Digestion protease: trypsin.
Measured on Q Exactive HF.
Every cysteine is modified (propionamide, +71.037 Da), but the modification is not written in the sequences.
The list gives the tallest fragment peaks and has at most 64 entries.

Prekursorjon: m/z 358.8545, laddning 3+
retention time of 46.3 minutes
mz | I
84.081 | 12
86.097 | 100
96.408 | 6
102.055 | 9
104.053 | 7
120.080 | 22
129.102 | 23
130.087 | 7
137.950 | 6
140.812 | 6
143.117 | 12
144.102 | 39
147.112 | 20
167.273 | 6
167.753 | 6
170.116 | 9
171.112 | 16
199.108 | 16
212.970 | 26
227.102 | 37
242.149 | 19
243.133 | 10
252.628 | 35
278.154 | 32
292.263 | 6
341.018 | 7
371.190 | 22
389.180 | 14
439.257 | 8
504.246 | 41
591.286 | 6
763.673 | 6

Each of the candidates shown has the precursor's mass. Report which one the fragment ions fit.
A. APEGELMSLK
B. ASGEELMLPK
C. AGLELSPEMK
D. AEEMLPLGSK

Answer: C

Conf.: secure
Ion assignments: 84.081 [immonium K-NH3]; 86.097 [immonium L/I]; 102.055 [immonium E]; 104.053 [immonium M]; 129.102 [y1-H2O]; 130.087 [y1-NH3]; 143.117 [internal GL-CO]; 147.112 [y1]; 171.112 [internal GL]; 199.108 [internal PE-CO]; 227.102 [internal PE]; 242.149 [b3]; 243.133 [internal LE]; 252.628 [y4^2+]; 278.154 [y2]; 371.190 [b4]; 389.180 [y3-H2O]; 504.246 [y4]; 591.286 [y5]